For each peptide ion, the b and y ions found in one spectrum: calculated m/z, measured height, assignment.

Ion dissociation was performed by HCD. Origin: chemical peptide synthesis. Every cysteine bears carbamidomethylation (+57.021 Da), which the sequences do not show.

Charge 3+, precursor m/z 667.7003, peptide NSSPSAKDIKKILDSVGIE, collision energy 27
[
148.060;72 <y1>
202.082;34 <b2>
261.145;18 <y2>
289.114;8 <b3>
318.166;11 <y3>
417.234;2 <y4>
504.266;2 <y5>
551.329;1 <y10 2+>
578.820;2 <b11 2+>
607.871;15 <y11 2+>
635.362;3 <b12 2+>
691.904;6 <b13 2+>
749.417;6 <b14 2+>
787.358;8 <b8>
792.933;5 <b15 2+>
808.467;2 <y15 2+>
842.467;33 <b16 2+>
856.993;36 <y16 2+>
870.978;100 <b17 2+>
900.509;21 <y17 2+>
927.520;48 <b18 2+>
944.025;6 <y18 2+>
973.556;1 <y9>
1028.537;1 <b10>
]

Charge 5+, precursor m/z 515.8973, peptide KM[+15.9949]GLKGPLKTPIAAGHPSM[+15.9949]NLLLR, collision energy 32
[
175.119;35 <y1>
201.147;2 <y3 2+>
276.138;4 <b2>
287.673;1 <b5 2+>
288.203;44 <y2>
316.183;5 <b6 2+>
357.551;7 <b10 3+>
389.902;36 <b11 3+>
401.287;100 <y3>
421.252;6 <b8 2+>
427.597;9 <b12 3+>
446.243;11 <b4>
480.271;38 <y8 2+>
485.299;24 <b9 2+>
502.613;13 <y14 3+>
514.371;9 <y4>
535.823;28 <b10 2+>
539.648;6 <b16 3+>
548.800;9 <y9 2+>
574.338;13 <b5>
577.311;14 <y10 2+>
584.350;7 <b11 2+>
601.010;7 <b18 3+>
612.830;24 <y11 2+>
628.414;11 <y5>
640.892;4 <b12 2+>
648.348;95 <y12 2+>
650.022;11 <b19 3+>
668.047;6 <y19 3+>
688.036;19 <b20 3+>
704.890;15 <y13 2+>
740.439;6 <b15 2+>
753.417;19 <y14 2+>
775.449;6 <y6>
803.940;3 <y15 2+>
808.969;5 <b16 2+>
841.496;5 <b8>
862.482;8 <y7>
959.534;34 <y8>
]

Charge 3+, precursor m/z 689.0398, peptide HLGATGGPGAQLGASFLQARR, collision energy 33
[
175.119;9 <y1>
251.150;39 <b2>
308.172;3 <b3>
379.209;5 <b4>
480.257;1 <b5>
503.283;2 <y9 2+>
537.278;2 <b6>
559.825;1 <y10 2+>
594.299;2 <b7>
736.410;6 <y14 2+>
748.374;2 <b9>
764.921;5 <y15 2+>
793.432;15 <y16 2+>
819.411;4 <b10>
843.955;15 <y17 2+>
879.474;9 <y18 2+>
907.985;100 <y19 2+>
947.469;3 <b11>
964.527;31 <y20 2+>
]

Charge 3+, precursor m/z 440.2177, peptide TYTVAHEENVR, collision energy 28
[
175.119;9 <y1>
265.118;10 <b2>
392.191;30 <y6 2+>
427.709;46 <y7 2+>
477.244;18 <y8 2+>
517.273;7 <y4>
527.767;100 <y9 2+>
609.299;17 <y10 2+>
646.315;16 <y5>
783.374;11 <y6>
854.411;15 <y7>
]

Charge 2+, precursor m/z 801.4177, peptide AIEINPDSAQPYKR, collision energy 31
[
175.119;10 <y1>
185.128;59 <b2>
303.214;3 <y2>
314.171;84 <b3>
425.233;3 <y7 2+>
427.255;13 <b4>
466.277;1 <y3>
482.746;1 <y8 2+>
531.272;29 <y9 2+>
541.298;7 <b5>
563.330;30 <y4>
588.294;20 <y10 2+>
638.351;1 <b6>
644.836;9 <y11 2+>
691.389;7 <y5>
709.357;10 <y12 2+>
753.378;1 <b7>
762.426;6 <y6>
765.899;1 <y13 2+>
840.410;1 <b8>
849.458;26 <y7>
911.447;1 <b9>
964.485;8 <y8>
1039.505;1 <b10>
1061.537;100 <y9>
1175.580;43 <y10>
1288.664;9 <y11>
1299.622;1 <b12>
1417.707;5 <y12>
]

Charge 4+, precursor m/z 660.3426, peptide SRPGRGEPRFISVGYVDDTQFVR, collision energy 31
[
175.119;34 <y1>
244.140;7 <b2>
274.187;9 <y2>
277.662;10 <b5 2+>
325.685;2 <y5 2+>
331.849;5 <b9 3+>
370.694;45 <b7 2+>
380.872;2 <b10 3+>
418.567;3 <b11 3+>
421.256;25 <y3>
447.578;12 <b12 3+>
480.600;12 <b13 3+>
490.246;5 <y8 2+>
497.270;2 <b9 2+>
499.608;31 <b14 3+>
549.314;24 <y4>
553.962;85 <b15 3+>
571.777;2 <y9 2+>
586.985;65 <b16 3+>
611.337;2 <b6>
625.327;86 <b17 3+>
627.347;7 <b11 2+>
650.362;70 <y5>
663.669;100 <b18 3+>
697.352;15 <b19 3+>
720.397;7 <b13 2+>
740.038;20 <b20 3+>
740.380;63 <b7>
748.908;32 <b14 2+>
765.389;46 <y6>
789.061;9 <b21 3+>
799.077;17 <y21 3+>
822.084;3 <b22 3+>
823.415;3 <y14 2+>
830.439;45 <b15 2+>
879.974;4 <b16 2+>
880.416;93 <y7>
937.487;3 <b17 2+>
949.992;14 <y16 2+>
979.484;24 <y8>
1142.548;3 <y9>
1199.569;8 <y10>
]

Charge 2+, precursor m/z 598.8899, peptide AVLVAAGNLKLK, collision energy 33
[
147.113;5 <y1>
171.113;59 <b2>
260.197;6 <y2>
284.197;84 <b3>
336.724;1 <y6 2+>
372.242;2 <y7 2+>
383.265;13 <b4>
388.292;10 <y3>
407.761;10 <y8 2+>
454.302;5 <b5>
457.295;11 <y9 2+>
501.376;4 <y4>
513.837;12 <y10 2+>
525.340;1 <b6>
563.371;1 <y11 2+>
582.361;1 <b7>
615.419;3 <y5>
672.440;27 <y6>
696.404;1 <b8>
743.477;40 <y7>
809.488;1 <b9>
814.515;100 <y8>
913.583;40 <y9>
1026.667;19 <y10>
1050.667;1 <b11>
]

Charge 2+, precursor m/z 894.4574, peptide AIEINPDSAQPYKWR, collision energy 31
[
175.119;8 <y1>
185.128;51 <b2>
314.171;80 <b3>
361.198;14 <y2>
427.255;12 <b4>
489.293;5 <y3>
518.272;4 <y8 2+>
541.298;5 <b5>
575.786;2 <y9 2+>
624.312;36 <y10 2+>
652.357;2 <y4>
681.333;21 <y11 2+>
737.875;8 <y12 2+>
749.409;42 <y5>
802.397;7 <y13 2+>
840.410;1 <b8>
858.939;2 <y14 2+>
877.468;10 <y6>
911.447;1 <b9>
948.505;8 <y7>
1035.537;27 <y8>
1039.505;1 <b10>
1150.564;10 <y9>
1247.617;100 <y10>
1361.660;40 <y11>
1474.744;9 <y12>
1603.786;3 <y13>
]

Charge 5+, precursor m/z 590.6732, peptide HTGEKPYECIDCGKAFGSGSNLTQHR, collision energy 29
[
156.593;2 <y2 2+>
175.119;15 <y1>
220.622;2 <y3 2+>
239.114;5 <b2>
271.146;15 <y4 2+>
312.178;19 <y2>
325.666;1 <b6 2+>
327.688;10 <y5 2+>
384.709;7 <y6 2+>
401.867;1 <y11 3+>
428.225;5 <y7 2+>
440.236;44 <y3>
444.196;1 <b11 3+>
456.736;4 <y8 2+>
471.719;1 <b8 2+>
487.252;2 <y14 3+>
500.252;4 <y9 2+>
528.763;13 <y10 2+>
540.595;14 <y15 3+>
541.284;100 <y4>
553.273;3 <b5>
582.924;4 <b15 3+>
602.297;15 <y11 2+>
608.277;2 <b10 2+>
637.815;13 <y12 2+>
654.368;20 <y5>
665.790;6 <b11 2+>
698.972;3 <b19 3+>
712.990;2 <y19 3+>
727.982;5 <b20 3+>
765.997;9 <b21 3+>
768.411;7 <y6>
1056.518;2 <y10>
1148.491;2 <b21 2+>
]

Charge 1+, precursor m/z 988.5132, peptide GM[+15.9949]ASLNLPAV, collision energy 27
[
205.064;2 <b2>
276.101;3 <b3>
286.176;24 <y3>
363.133;3 <b4>
399.260;11 <y4>
476.217;6 <b5>
513.303;4 <y5>
590.260;14 <b6>
626.387;2 <y6>
703.344;100 <b7>
713.419;1 <y7>
784.456;1 <y8>
800.397;4 <b8>
871.434;7 <b9>
]

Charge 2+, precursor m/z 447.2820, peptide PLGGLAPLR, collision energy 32
[
175.119;8 <y1>
211.144;17 <b2>
268.166;4 <b3>
325.187;3 <b4>
385.256;7 <y3>
456.293;10 <y4>
569.377;4 <y5>
626.398;12 <y6>
683.420;100 <y7>
796.504;38 <y8>
]

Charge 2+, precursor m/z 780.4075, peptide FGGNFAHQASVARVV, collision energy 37
[
118.086;1 <y1>
205.097;21 <b2>
217.155;4 <y2>
262.119;20 <b3>
373.256;9 <y3>
376.162;32 <b4>
415.248;1 <y8 2+>
444.293;20 <y4>
483.778;29 <y9 2+>
519.296;6 <y10 2+>
523.230;10 <b5>
543.361;11 <y5>
592.830;5 <y11 2+>
594.267;7 <b6>
594.283;7 <b12 2+>
630.393;38 <y6>
649.852;3 <y12 2+>
672.334;11 <b13 2+>
678.363;6 <y13 2+>
701.430;88 <y7>
706.873;7 <y14 2+>
721.868;1 <b14 2+>
731.326;18 <b7>
829.489;100 <y8>
859.385;8 <b8>
930.422;5 <b9>
966.548;92 <y9>
1017.454;3 <b10>
1037.585;56 <y10>
1116.522;2 <b11>
1184.653;13 <y11>
1187.559;2 <b12>
1298.696;1 <y12>
1355.718;3 <y13>
1412.739;2 <y14>
]